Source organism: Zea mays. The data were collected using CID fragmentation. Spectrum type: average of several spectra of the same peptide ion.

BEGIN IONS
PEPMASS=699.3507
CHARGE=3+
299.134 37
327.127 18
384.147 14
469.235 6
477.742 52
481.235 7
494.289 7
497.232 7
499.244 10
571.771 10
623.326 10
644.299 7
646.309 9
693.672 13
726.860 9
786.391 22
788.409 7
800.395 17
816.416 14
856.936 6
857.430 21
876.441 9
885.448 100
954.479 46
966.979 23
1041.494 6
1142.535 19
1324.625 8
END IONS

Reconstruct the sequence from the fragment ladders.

The 3+ precursor at m/z 699.3507 corresponds to a neutral mass of 2095.030 Da.

Here is the y series, read from the C-terminus and starting from water plus a proton (19.018):
y(n) 494.289: +475.271 = a gap, left open
y(n) 623.326: +129.037 = E
y(n) 786.391: +163.065 = Y
y(n) 857.430: +71.039 = A
y(n) 954.479: +97.049 = P
y(n) 1324.625: +370.146 = a gap, left open
From the last y ion up to MH+: 771.41 = a gap, left open

Take a proton (1.007) as the start and read the b series from the N-terminus:
b2 327.127: +326.120 = a mass that would fit Y + Y
b3 384.147: +57.020 = G
b4 497.232: +113.085 = L/I
b5 644.299: +147.067 = F
b(n) 1041.494: +397.195 = a gap, left open
b(n) 1142.535: +101.041 = T

b 644.299 plus y 1324.625 differs from the neutral mass plus two protons by 128.12 = K
b 1041.494 plus y 1324.625 differs from the neutral mass plus two protons by 269.07 = a gap, left open

So far the sequence reads [326.120]GLFK[269.07]TPAYE[475.271], with masses in place of the unread parts. L stands for leucine or isoleucine, which have the same mass.

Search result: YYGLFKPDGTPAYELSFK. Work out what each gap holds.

The gap of 326.120 is YY, calculated 326.127.
The gap of 269.07 is PDG, calculated 269.101.
The gap of 475.271 is LSFK, calculated 475.279.
The whole peptide comes to 2095.030 Da, against 2095.030 measured.

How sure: 99%
Marked peaks: a2 = 299.13; b2 = 327.13; b3 = 384.15; y8-NH3^2 = 469.24; y8^2 = 477.74; int(YGLF) = 481.24; y4 = 494.29; b4 = 497.23; b10^2 = 571.77; y5 = 623.33; b5 = 644.30; p-NH3^3 = 693.67; y13^2 = 726.86; y6 = 786.39; y14^2 = 800.40; y15^2 = 856.94; y7 = 857.43; y16-H2O^2 = 876.44; y16^2 = 885.45; y8 = 954.48; y17^2 = 966.98; b9 = 1041.49; b10 = 1142.54; y12 = 1324.63